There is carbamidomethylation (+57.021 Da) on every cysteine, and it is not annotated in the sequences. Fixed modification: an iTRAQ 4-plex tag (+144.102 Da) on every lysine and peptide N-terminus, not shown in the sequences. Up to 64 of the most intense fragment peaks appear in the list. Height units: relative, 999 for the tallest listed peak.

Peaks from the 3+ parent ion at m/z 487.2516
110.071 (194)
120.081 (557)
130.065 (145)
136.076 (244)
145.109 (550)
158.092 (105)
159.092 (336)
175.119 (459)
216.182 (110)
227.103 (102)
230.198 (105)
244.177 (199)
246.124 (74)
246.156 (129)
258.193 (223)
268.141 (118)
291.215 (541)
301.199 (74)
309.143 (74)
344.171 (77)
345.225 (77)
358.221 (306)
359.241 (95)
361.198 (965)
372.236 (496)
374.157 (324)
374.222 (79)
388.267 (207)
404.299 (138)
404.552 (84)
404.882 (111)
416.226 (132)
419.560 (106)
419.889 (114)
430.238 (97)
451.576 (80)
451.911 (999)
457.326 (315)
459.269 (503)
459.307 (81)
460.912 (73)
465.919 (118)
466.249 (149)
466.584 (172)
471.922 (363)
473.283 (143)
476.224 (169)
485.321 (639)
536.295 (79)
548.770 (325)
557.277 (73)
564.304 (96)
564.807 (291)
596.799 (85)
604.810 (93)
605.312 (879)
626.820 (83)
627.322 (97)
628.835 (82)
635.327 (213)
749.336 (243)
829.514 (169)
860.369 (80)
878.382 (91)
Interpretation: LNLPESWDWR
Posterior probability: 99%
Alternatives: none in contention
Mods: only the fixed ones
Formula: C65[13C]3H98N17[15N]O18
Bond coverage: 8 of 9
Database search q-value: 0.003
From protein: Dipeptidyl peptidase 1 (Ctsc, P97821)
Location: 228-237
Protein's organism: Mus musculus
Measured neutral mass: 1458.733 Da
Stretches of unproven order: S6-W7
Matched peaks:
145.109	whole tag
158.092	y1-NH3
159.092	immonium W
175.119	y1
230.198	a1
258.193	b1
344.171	y2-NH3
361.198	y2
372.236	b2
457.326	a3
476.224	y3
485.321	b3
749.336	y5
860.369	y6-H2O
878.382	y6

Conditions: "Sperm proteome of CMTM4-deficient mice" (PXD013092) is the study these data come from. Source species: Mus musculus. Sample details: material: sperm; itraq mix: Cmtm4 knockout and wild type. Proteolytic enzyme: trypsin. The data come from Q Exactive.